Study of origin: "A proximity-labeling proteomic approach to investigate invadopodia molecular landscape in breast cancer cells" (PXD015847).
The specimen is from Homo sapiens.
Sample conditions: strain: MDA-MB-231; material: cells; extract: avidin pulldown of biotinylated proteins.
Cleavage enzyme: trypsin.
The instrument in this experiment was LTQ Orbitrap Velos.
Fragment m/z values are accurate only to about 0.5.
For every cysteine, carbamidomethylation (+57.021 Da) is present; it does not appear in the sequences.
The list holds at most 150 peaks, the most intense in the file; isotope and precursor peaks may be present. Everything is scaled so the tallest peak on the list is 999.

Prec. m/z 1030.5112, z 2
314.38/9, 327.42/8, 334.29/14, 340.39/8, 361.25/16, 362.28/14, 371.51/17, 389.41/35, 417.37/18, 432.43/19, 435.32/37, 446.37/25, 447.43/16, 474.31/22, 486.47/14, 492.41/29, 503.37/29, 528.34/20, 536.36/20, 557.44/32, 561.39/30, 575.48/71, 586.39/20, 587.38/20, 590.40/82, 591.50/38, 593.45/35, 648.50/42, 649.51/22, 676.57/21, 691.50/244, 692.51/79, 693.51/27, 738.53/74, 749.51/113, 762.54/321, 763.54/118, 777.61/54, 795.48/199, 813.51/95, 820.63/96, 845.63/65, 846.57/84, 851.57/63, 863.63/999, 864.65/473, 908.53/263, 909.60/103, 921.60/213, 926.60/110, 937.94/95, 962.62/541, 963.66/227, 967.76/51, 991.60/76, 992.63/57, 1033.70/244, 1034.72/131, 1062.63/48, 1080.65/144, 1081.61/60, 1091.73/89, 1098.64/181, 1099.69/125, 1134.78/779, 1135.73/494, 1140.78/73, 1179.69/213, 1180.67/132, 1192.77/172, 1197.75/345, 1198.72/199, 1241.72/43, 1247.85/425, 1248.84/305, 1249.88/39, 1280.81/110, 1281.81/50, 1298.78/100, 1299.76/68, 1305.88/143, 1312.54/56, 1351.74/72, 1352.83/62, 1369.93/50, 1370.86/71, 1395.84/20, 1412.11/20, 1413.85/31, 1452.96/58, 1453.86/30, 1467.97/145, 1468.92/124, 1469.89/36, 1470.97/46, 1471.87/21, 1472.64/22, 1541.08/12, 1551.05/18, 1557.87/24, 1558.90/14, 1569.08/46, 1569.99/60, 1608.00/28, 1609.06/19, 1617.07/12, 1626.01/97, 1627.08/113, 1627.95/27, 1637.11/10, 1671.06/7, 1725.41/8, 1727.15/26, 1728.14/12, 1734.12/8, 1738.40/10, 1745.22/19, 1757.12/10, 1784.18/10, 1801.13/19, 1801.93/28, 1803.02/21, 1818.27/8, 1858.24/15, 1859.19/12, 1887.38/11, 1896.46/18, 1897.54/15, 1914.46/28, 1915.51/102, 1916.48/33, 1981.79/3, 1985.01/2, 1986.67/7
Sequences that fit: none found